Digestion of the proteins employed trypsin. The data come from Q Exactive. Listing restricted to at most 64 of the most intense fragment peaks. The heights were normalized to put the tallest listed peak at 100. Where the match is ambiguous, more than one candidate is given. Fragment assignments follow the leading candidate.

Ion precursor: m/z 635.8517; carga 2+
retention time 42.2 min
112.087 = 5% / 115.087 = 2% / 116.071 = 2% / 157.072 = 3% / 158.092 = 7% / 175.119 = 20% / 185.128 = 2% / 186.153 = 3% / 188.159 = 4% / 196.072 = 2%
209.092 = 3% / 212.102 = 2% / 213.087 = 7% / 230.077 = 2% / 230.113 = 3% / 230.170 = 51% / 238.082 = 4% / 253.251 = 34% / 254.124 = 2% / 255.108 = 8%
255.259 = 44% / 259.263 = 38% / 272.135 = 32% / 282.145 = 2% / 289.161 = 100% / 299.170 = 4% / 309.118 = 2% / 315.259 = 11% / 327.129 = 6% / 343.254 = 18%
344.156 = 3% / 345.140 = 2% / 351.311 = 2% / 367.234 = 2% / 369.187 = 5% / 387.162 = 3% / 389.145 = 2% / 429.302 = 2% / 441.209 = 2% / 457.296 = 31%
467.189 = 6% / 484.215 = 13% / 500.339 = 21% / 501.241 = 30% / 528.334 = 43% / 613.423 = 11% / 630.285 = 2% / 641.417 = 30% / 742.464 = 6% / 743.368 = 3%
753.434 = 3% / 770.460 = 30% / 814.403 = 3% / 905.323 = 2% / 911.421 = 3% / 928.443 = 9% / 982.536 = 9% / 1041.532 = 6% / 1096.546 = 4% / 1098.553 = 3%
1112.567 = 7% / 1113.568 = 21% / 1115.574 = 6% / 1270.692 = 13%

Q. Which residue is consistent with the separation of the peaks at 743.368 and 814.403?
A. The peaks are 71.035 apart, matching alanine (A) with residue mass 71.037.

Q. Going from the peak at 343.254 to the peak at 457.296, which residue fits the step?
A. Spacing 114.042 -> asparagine (N), residue mass 114.043.

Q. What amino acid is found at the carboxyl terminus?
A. Arginine (R)

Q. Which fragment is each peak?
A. Imm-R-NH3 112.087; y1-NH3+ 158.092; y1+ 175.119; internal AL 185.128; internal PD 213.087; internal DN 230.077; tag ion 230.170; y2-NH3+ 272.135; y2+ 289.161; internal NAL 299.170; a1+ 315.259; internal PDN 327.129; b1+ 343.254; y3-NH3+ 387.162; a2+ 429.302; b2+ 457.296; y4-NH3+ 484.215; a3+ 500.339; y4+ 501.241; b3+ 528.334; a4+ 613.423; y5+ 630.285; b4+ 641.417; a5+ 742.464; y6+ 743.368; b5-NH3+ 753.434; b5+ 770.460; y7+ 814.403; y8-NH3+ 911.421; y8+ 928.443; b7+ 982.536; parent+ 1270.692

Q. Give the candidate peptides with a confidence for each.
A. (tmt)-LNALEPDNR [0.99]

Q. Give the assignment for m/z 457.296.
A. For m/z 457.296, the assignment is b2+: the first 2 residues (LN), charge 1+.

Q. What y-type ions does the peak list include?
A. y1, y2, y4, y5, y6, y7 and y8.

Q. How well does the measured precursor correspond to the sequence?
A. We calculate m/z 635.8513, so the error is +0.7 ppm.

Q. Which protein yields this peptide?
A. Legumin A2 (LEGA2, P15838, Pisum sativum), residues 37 to 45.